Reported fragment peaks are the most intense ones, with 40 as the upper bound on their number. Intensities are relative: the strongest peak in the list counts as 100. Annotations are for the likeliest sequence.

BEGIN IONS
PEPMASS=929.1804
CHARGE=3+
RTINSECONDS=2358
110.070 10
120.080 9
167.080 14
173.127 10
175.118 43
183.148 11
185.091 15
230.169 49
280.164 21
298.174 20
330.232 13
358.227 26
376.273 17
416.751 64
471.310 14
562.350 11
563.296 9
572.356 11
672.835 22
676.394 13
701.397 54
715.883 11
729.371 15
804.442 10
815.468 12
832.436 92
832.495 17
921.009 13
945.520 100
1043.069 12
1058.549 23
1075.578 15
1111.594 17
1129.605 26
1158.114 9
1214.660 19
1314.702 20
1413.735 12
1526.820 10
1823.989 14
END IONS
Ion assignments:
  945.52 b6
  832.44 b5
  416.75 y7²⁺
  701.40 b4
  230.17 whole tag
  175.12 y1
  358.23 b1
  1129.61 b8
  1058.55 y10-NH3
  280.16 internal LPS-H2O
  298.17 internal LPS
  1214.66 y22²⁺
  1111.59 b8-H2O
  832.50 y7
  1075.58 y10
  185.09 internal PS
  471.31 b2
  1823.99 y17-NH3
  167.08 internal PS-H2O
  330.23 a1
  921.01 y17²⁺
  815.47 y7-NH3
  1043.07 y19²⁺
  1413.74 y13-NH3
  572.36 b3
  715.88 y13²⁺
  1526.82 y14-NH3
  804.44 a5
  1158.11 y21²⁺
Proposed sequence: (+229.16)-QLTEMLPSILNQLGADSLTSLRR
Confidence in the match: almost certain
PTMs: a TMT 6/10/11-plex tag on the N-terminus
Elemental formula: C117[13C]4H210N33[15N]O38S
Monoisotopic mass: 2784.5371 Da
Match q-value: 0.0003
Neutral mass: 2784.519 Da
Residues the ladder does not order: P7-S8, N11-L13, G14-D16, S17-R22

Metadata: Protease for the digest: trypsin. How were the ions fragmented? By HCD.